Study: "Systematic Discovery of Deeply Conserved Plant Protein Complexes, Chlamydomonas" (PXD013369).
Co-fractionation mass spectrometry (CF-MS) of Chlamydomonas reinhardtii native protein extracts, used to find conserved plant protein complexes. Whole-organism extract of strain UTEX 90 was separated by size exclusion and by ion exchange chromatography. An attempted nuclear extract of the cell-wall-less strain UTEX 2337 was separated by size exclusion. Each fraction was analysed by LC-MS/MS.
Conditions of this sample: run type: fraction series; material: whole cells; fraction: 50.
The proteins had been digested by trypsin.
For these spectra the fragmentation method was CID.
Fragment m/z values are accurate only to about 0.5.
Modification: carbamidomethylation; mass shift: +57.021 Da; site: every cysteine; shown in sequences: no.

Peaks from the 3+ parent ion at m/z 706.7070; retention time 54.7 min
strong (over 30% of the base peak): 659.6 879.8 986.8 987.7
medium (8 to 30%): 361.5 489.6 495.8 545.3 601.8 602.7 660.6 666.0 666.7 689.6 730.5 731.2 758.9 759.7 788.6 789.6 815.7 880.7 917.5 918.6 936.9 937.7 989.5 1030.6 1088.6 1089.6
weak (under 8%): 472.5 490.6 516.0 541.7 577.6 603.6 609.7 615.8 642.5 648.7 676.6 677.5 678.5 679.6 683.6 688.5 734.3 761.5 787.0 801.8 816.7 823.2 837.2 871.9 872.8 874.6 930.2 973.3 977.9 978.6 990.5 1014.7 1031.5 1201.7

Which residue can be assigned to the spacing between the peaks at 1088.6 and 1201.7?
The match is leucine or isoleucine (L/I): gap 113.1, residue mass 113.1.

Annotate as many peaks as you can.
361.5: y3, 489.6: y4, 659.6: y6, 788.6: y7, 917.5: y8, 1030.6: y9, 516.0: y9++, 761.5: b7, 874.6: b8, 989.5: b9, 1088.6: b10, 1201.7: b11, 601.8: b11++, 666.0: b12++, 730.5: b13++, 758.9: b14++, 815.7: b15++, 879.8: b16++, 986.8: b18++, 642.5: y6-NH3, 936.9: b17++ or y17-H2O++, 490.6: y4 isotope, 660.6: y6 isotope, 918.6: y8 isotope, 990.5: b9 isotope, 1031.5: y9 isotope, 1089.6: b10 isotope

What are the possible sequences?
RAAELYGLDVLEEGIQDVK, probability 99%

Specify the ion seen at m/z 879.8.
The signal at m/z 879.8 corresponds to b16++, namely the first 16 residues (RAAELYGLDVLEEGIQ), charge 2+.

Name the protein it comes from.
Uncharacterized protein (CHLRE_06g261800v5, A0A2K3DMS7), residues 213 to 231.

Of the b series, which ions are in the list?
b7, b8, b9, b10, b11, b12, b13, b14, b15, b16 and b18.

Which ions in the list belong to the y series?
y3, y4, y6, y7, y8 and y9.